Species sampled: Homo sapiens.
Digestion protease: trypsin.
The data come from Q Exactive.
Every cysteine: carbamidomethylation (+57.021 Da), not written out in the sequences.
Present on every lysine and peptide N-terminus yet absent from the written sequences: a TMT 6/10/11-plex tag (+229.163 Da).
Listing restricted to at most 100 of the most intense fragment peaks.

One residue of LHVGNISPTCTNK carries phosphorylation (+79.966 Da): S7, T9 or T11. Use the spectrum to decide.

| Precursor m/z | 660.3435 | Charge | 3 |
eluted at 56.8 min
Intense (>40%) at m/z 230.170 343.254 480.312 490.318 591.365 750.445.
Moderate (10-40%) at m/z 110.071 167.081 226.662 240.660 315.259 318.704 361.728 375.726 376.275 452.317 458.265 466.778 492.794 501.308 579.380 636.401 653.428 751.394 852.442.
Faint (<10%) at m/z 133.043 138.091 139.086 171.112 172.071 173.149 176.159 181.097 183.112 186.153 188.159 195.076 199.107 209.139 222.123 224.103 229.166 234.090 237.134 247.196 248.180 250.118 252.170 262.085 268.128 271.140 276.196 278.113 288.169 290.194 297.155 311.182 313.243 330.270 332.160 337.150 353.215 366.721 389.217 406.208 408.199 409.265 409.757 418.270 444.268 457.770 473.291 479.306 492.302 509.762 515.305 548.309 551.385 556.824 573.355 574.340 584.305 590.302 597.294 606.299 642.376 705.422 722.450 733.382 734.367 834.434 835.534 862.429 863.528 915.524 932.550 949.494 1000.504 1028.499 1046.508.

What is seen for y5 at 852.442 and y6 at 949.494 fits S7 and does not fit T9. When tested against y3 at 591.365, y4 at 751.394 and y5 at 852.442, the placement at S7 holds and the placement at T11 does not. The modified site is S7, giving LHVGNIS[Phospho]PTCTNK.

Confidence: almost certain, 99%
What each peak is:
  376.275 y1
  490.318 y2
  591.365 y3
  751.394 y4
  852.442 y5
  949.494 y6
  343.254 b1
  480.312 b2
  240.660 b2²⁺
  579.380 b3
  290.194 b3²⁺
  636.401 b4
  318.704 b4²⁺
  750.445 b5
  375.726 b5²⁺
  863.528 b6
  473.291 y2-NH3
  573.355 y3-H2O
  574.340 y3-NH3
  733.382 y4-H2O
  734.367 y4-NH3
  834.434 y5-H2O
  509.762 y7-H3PO4²⁺
  366.721 b5-H2O²⁺
  932.550 b7-H3PO4
  466.778 b7-H3PO4²⁺
  515.305 b8-H3PO4²⁺
  606.299 b9-NH3²⁺
  315.259 a1
  452.317 a2
  551.385 a3
  722.450 a5
  835.534 a6
  171.112 internal PT-CO
  172.071 internal GN
  181.097 internal PT-H2O
  199.107 internal PT
  209.139 internal HV-CO
  234.090 internal TC-CO
  237.134 internal HV
  262.085 internal TC
  271.140 internal VGN
  408.199 internal HVGN
  110.071 immonium H
  133.043 immonium C(cam)
  230.170 cleaved tag